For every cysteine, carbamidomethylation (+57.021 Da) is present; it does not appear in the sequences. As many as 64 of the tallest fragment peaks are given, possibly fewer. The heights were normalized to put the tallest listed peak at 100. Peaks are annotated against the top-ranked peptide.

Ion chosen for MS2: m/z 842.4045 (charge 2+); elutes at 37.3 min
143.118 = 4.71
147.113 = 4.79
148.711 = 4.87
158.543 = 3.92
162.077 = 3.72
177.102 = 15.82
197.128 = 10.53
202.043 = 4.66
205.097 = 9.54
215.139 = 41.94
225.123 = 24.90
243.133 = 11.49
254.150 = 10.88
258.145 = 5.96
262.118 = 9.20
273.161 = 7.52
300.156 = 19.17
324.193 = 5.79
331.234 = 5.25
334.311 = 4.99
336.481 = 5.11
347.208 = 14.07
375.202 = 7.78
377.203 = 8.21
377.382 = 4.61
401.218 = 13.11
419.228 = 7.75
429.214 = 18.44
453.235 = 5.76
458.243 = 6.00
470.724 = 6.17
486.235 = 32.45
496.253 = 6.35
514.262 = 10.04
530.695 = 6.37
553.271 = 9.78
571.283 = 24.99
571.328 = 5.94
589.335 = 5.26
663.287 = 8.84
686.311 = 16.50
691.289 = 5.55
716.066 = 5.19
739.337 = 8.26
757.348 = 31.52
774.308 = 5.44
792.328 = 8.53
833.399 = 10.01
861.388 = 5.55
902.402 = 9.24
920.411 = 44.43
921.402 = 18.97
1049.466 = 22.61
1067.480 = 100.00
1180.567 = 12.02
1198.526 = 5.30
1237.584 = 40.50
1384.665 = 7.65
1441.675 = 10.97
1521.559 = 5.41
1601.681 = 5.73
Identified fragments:
1067.480 y9
920.411 y8
215.139 a2
1237.584 y11
486.235 b5-H2O
757.348 y7
571.283 y5
225.123 b2-H2O
1049.466 y9-H2O
300.156 b3
429.214 b4-H2O
686.311 y6
177.102 internal-GF-CO
1180.567 y10
243.133 b2
1441.675 y13
514.262 y4
833.399 prec-H2O^2+
553.271 y5-H2O
205.097 internal-GF
902.402 y8-H2O
262.118 internal-GFG
739.337 y7-H2O
377.203 y3
375.202 internal-LGFG
1384.665 y12
496.253 y4-H2O
258.145 y2-H2O
147.113 y1
Leading candidate: ELGFGIFYADGHTEK, very high
Elemental formula: C78H110N18O24 | Calculated mass: 1682.7940 Da | Precursor mass error: +0.2 ppm | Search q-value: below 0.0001 | Source protein: Beta-lactamase domain protein (Fjoh_1187, A5FKP4) | Protein positions: 180-194 | Precursor neutral mass: 1682.794 Da | Stretches of unproven order: E1-L2, T13-E14

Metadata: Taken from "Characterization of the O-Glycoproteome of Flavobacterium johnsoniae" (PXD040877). Species sampled: Flavobacterium johnsoniae UW101. Sample details: strain: UW101; extract: SDS-PAGE gel bands, trypsin digest. The protease used was trypsin. The mass spectrometer used for acquisition was Orbitrap Fusion Lumos.